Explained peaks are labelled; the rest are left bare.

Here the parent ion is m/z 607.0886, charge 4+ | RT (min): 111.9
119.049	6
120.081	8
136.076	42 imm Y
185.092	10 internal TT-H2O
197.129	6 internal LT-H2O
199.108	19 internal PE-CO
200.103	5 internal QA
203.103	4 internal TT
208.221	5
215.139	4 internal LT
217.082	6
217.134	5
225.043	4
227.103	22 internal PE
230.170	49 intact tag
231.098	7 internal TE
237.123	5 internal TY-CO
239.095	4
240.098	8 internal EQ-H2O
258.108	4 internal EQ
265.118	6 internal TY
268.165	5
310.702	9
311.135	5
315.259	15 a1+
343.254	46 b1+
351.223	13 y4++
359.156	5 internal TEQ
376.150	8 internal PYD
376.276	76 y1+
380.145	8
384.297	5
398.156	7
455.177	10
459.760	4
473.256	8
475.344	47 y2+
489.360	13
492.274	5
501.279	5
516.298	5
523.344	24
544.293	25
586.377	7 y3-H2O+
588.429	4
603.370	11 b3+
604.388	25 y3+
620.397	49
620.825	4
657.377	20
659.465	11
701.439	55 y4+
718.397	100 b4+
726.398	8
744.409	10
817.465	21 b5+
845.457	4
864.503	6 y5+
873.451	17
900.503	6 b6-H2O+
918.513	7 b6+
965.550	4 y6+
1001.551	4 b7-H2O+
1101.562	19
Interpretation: (tmt)-LPYDVTTEQALTYPEVK(tmt), probability 0.99
Monoisotopic mass: 2424.3194 Da
Matched intensity: 67%
Bonds covered: 11 of 16
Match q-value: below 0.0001
Neutral mass: 2424.325 Da
Stretches of unproven order: P2-Y3, T7-L11

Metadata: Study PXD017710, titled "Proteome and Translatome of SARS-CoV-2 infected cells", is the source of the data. The sample is from Homo sapiens. The sample: run type: fraction series; material: cells; fraction: 4. The proteins had been digested by trypsin. Mass spectrometer: Q Exactive HF. Fragmentation method: HCD.